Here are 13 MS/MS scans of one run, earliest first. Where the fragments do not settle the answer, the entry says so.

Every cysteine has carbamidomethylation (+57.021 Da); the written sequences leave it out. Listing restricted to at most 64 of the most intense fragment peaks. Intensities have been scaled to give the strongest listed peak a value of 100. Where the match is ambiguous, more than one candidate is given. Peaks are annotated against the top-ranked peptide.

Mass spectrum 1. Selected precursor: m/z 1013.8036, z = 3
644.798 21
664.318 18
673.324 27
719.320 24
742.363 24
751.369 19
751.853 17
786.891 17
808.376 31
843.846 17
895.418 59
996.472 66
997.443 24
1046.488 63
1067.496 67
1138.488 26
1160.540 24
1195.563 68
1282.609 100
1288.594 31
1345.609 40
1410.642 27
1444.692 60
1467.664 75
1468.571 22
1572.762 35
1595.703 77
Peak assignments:
y8+: 808.376
y9+ +S: 895.418
y10+ +T: 996.472
y11+ +A: 1067.496
y13+ +GA: 1195.563
y14+ +S: 1282.609
y16+ +GA: 1410.642
y17+ +G: 1467.664
y19+ +GA: 1595.703
y25++: 997.443
b7+: 719.320
b12+: 1046.488
b14+ +GG: 1160.540
b16+ +GA: 1288.594
b16++: 644.798
b17+ +G: 1345.609
b18+ +V: 1444.692
b20+ +GA: 1572.762
b19-H2O++: 742.363
Rank 1: RTTDSSAGGGGVGGGAGVGAGGASGAATSSSTSAAER
Probability: 0.90

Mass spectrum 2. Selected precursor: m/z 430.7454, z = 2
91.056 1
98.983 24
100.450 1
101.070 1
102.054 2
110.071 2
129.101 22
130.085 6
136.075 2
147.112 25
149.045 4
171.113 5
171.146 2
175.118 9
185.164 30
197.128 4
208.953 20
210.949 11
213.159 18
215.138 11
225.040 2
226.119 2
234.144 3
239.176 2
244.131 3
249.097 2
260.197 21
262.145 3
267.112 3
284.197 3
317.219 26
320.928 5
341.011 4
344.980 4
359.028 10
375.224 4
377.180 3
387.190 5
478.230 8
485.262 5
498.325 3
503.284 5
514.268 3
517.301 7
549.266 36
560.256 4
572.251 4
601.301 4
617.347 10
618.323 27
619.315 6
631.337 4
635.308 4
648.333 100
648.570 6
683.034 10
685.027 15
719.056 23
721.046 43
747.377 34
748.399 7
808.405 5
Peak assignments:
y1+ +R: 175.118
y3+ +SD: 377.180
y4+ +T: 478.230
y5+ +A: 549.266
y6+ +V: 648.333
b2+ +IV: 213.159
a2+: 185.164
Rank 1: IVVATSDR
Probability: 0.95

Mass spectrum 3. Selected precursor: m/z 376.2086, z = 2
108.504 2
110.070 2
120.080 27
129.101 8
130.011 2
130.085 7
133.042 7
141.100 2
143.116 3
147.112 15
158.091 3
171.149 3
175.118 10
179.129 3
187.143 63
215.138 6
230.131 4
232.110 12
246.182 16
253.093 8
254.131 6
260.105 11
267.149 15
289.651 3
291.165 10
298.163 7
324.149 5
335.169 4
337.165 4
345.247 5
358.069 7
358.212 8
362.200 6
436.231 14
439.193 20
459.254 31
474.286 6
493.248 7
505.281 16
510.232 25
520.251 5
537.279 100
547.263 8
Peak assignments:
y1+ +R: 175.118
y4+ +GGF: 436.231
y5+ +T: 537.279
b2+ +TL: 215.138
y1-NH3+: 158.091
y5-NH3+: 520.251
a2+: 187.143
imm F: 120.080
Rank 1: TLTGGFR
Probability: 0.70
Alternative assignments: another sequence or form (0.30)

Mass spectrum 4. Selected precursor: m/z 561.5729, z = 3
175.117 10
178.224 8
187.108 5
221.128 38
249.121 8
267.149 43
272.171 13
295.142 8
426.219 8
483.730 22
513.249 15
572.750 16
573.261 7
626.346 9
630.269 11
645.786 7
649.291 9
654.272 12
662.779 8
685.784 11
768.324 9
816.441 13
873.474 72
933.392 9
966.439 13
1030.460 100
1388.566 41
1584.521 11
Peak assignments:
y1+ +R: 175.117
y3+ +NH: 426.219
y4+ +S: 513.249
y5+ +L: 626.346
y7+ +CM(+15.99): 933.392
y8+ +P: 1030.460
y9++ +N: 572.750
y10++ +D: 630.269
y11+ +E: 1388.566
y12++ +F: 768.324
b2+ +FF: 295.142
y11-H2O++: 685.784
a2+: 267.149
Rank 1: FFEDNPCM(+15.99)LSNHR
Probability: 0.99

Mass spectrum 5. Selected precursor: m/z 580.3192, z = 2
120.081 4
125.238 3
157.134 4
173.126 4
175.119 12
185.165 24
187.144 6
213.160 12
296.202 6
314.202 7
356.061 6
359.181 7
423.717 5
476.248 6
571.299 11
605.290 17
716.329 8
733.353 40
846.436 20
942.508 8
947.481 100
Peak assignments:
y1+ +R: 175.119
y4+ +AET: 476.248
y5+ +E: 605.290
y6+ +Q: 733.353
y7+ +L: 846.436
y7++: 423.717
y8+ +T: 947.481
b2+ +LV: 213.160
y6-NH3+: 716.329
b3-H2O+: 296.202
a2+: 185.165
Rank 1: LVTLQEAETR
Probability: 0.99

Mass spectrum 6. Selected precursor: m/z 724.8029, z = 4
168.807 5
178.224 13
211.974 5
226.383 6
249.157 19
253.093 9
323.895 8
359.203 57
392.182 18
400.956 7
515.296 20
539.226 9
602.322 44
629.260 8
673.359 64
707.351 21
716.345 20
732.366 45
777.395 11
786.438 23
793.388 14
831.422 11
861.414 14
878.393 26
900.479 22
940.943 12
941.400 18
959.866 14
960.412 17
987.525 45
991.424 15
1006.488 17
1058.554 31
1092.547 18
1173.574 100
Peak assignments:
y6+: 732.366
y7+ +V: 831.422
y9+ +NF: 1092.547
y16++: 991.424
b2+ +DH: 253.093
b5+ +NTA: 539.226
b16++: 959.866
Rank 1: DHNTAM(+15.99)DNTCAM(+15.99)CHINFVNENSLR
Probability: 0.90

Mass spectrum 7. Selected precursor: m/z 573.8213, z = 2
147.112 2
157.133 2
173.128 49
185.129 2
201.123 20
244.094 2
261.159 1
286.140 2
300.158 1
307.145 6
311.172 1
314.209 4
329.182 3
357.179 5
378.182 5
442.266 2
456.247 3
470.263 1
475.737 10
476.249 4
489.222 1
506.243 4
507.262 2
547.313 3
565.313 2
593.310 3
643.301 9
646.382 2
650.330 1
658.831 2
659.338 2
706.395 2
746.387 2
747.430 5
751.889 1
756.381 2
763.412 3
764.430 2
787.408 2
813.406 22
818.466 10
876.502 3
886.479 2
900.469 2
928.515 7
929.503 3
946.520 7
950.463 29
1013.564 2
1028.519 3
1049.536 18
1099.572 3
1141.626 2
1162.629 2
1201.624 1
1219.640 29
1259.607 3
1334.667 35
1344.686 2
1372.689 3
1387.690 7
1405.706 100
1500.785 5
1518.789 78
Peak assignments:
y1+ +K: 147.112
y5+: 547.313
y6+ +V: 646.382
y7+ +T: 747.430
y8+ +A: 818.466
y9+ +Q: 946.520
b2+ +SL: 201.123
b3+ +Q: 329.182
y9-H2O+: 928.515
y9-NH3+: 929.503
b3-H2O+: 311.172
a2+: 173.128
parent-NH3++: 565.313
Rank 1: SLQATVASIEK
Probability: 0.99
Looks chimeric with: SLIADGLVHGIHQACK [z=3] - y2+ 307.145, b3+ 314.209, y3+ 378.182, y4+ 506.243, y5+ 643.301, y6+ 756.381, y7+ 813.406, y8+ 950.463, y9+ 1049.536, y11+ 1219.640, y12+ 1334.667, y13+ 1405.706, y14+ 1518.789

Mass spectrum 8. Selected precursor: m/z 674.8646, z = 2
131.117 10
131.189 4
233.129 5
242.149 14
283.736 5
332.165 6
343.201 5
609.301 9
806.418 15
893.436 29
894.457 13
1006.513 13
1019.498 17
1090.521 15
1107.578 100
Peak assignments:
y6+: 806.418
y7+ +S: 893.436
y8+ +L: 1006.513
y9+ +T: 1107.578
b2+ +LQ: 242.149
b3+ +T: 343.201
Rank 1: LQTLSNEQFIR
Probability: 0.90

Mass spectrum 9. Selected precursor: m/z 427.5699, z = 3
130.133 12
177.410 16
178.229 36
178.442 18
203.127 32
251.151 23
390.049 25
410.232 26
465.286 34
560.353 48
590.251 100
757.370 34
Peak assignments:
y5+: 590.251
b2+ +LH: 251.151
b4+ +IT: 465.286
b5-H2O+: 560.353
Rank 1: LHITLLGNEDR
Probability: 0.90

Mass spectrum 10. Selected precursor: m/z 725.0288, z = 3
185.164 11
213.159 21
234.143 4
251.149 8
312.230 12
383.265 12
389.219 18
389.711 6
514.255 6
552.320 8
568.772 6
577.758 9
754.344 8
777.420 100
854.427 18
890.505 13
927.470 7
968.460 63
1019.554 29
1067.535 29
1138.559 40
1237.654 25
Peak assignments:
y4+: 552.320
y6+ +PQ: 777.420
y6++: 389.219
y7+ +L: 890.505
y8+ +E: 1019.554
b2+ +LH: 251.149
b6+: 754.344
b10++: 577.758
b10-H2O++: 568.772
Rank 1: LHENLM(+15.99)ANNTELPQYLTR
Probability: 0.90

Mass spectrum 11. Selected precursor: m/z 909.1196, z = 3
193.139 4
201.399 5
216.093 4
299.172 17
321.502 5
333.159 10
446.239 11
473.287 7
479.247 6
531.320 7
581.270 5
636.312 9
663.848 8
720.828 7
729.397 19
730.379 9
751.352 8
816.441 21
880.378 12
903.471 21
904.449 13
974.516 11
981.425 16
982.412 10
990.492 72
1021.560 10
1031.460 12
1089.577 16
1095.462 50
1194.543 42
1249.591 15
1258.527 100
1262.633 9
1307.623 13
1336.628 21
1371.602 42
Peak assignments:
y4+: 473.287
y7+ +GQA: 729.397
y8+ +S: 816.441
y9+ +S: 903.471
y10+ +S: 990.492
y11+ +V: 1089.577
y12+ +C: 1249.591
y13+ +S: 1336.628
b10+: 974.516
b10-NH3++: 479.247
b15-NH3++: 730.379
Rank 1: KLDGTSSATLSSLQSCVSSSGQAANLR
Probability: 0.90
Looks chimeric with: LGQFLYNTEDGTVM(+15.99)GR [z=2] - b3+ 299.172, b4+ 446.239, y6+ 636.312, y8+ 880.378

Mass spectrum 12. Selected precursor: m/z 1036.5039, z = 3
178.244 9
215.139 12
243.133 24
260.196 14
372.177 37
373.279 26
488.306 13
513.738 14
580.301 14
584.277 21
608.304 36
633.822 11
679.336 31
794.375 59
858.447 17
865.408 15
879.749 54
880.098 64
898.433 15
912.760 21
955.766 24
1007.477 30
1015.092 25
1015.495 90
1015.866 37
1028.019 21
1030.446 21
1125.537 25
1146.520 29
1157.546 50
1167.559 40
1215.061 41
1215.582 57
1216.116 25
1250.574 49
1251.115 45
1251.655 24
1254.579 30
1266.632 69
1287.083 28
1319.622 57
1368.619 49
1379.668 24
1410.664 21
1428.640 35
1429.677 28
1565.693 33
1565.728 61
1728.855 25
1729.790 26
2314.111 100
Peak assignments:
y2+ +IK: 260.196
y3+ +L: 373.279
y4+ +D: 488.306
y12+: 1428.640
y13+ +H: 1565.728
y19+: 2314.111
y20++ +D: 1215.061
b2+ +LE: 243.133
b3+ +E: 372.177
b5+ +VH: 608.304
b6+ +A: 679.336
b7+ +D: 794.375
b10+ +PYI: 1167.559
b10++: 584.277
b11+ +V: 1266.632
b11++: 633.822
y12-H2O+: 1410.664
a2+: 215.139
Rank 1: LEEVHADPYIVIYHDAM(+15.99)YDSEIDLIK
Probability: 0.90

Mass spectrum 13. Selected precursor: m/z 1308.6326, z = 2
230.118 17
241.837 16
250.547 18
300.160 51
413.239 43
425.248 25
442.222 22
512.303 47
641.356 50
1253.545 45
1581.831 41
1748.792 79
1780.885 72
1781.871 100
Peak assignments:
b3+ +DAL: 300.160
b4+ +L: 413.239
b5+ +V: 512.303
b6+ +E: 641.356
b16+: 1748.792
Rank 1: DALLVEINPYAEDAM(+15.99)SGFFALDAK
Probability: 0.60
Alternative assignments: another sequence or form (0.40)

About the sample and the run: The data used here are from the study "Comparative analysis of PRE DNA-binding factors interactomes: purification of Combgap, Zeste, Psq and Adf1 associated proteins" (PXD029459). Taxon: Drosophila melanogaster. Affinity purification coupled to mass spectrometry was used to identify proteins associated with four Polycomb Response Element DNA-binding factors (Combgap, Psq, Zeste and Adf1) in Drosophila. Nuclear extracts from S2 cells were immunoprecipitated with polyclonal antibodies against each factor or with non-immune rabbit IgG as a control, each in triplicate. Sample conditions: strain: S2 cells; material: nuclear extract; extract: immunoprecipitation eluate. Digest: trypsin. What were the spectra measured on? Orbitrap Fusion Lumos.